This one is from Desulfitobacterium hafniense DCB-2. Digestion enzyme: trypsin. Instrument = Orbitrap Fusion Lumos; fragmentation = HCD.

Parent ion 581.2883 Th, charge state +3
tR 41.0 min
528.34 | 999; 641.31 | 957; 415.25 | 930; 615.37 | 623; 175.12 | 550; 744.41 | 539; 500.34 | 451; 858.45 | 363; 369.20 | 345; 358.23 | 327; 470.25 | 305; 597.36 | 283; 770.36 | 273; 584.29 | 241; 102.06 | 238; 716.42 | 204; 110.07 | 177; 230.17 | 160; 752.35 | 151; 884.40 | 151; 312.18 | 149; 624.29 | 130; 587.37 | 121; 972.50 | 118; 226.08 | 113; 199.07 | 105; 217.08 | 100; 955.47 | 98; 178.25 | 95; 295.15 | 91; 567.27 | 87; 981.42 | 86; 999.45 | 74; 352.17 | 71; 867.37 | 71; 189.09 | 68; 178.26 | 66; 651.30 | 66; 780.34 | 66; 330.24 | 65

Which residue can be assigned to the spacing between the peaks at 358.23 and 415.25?
For a gap of 57.02, the match is glycine (G), with residue mass 57.02.

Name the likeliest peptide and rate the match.
[TMT6plex]-QGLSENNEGNTGHR, probability 0.99

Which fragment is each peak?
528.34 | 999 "b3"; 641.31 | 957 "y6"; 415.25 | 930 "b2"; 615.37 | 623 "b4"; 175.12 | 550 "y1"; 744.41 | 539 "b5"; 500.34 | 451 "a3"; 858.45 | 363 "b6"; 369.20 | 345 "y3"; 358.23 | 327 "b1"; 470.25 | 305 "y4"; 597.36 | 283 "b4-H2O"; 770.36 | 273 "y7"; 584.29 | 241 "y5"; 102.06 | 238 "immonium E"; 716.42 | 204 "a5"; 110.07 | 177 "immonium H"; 230.17 | 160 "whole tag"; 752.35 | 151 "y7-H2O"; 884.40 | 151 "y8"; 312.18 | 149 "y2"; 624.29 | 130 "y6-NH3"; 587.37 | 121 "a4"; 972.50 | 118 "b7"; 226.08 | 113 "?"; 199.07 | 105 "internal SE-H2O"; 217.08 | 100 "internal SE"; 955.47 | 98 "b7-NH3"; 178.25 | 95 "?"; 295.15 | 91 "y2-NH3"; 567.27 | 87 "y5-NH3"; 981.42 | 86 "y9-NH3"; 999.45 | 74 "?"; 352.17 | 71 "y3-NH3"; 867.37 | 71 "y8-NH3"; 189.09 | 68 "internal SE-CO"; 178.26 | 66 "?"; 651.30 | 66 "?"; 780.34 | 66 "?"; 330.24 | 65 "a1"

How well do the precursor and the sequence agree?
Expected m/z 581.2854; deviation +5.1 ppm.

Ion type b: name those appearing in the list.
b1, b2, b3, b4, b5, b6 and b7.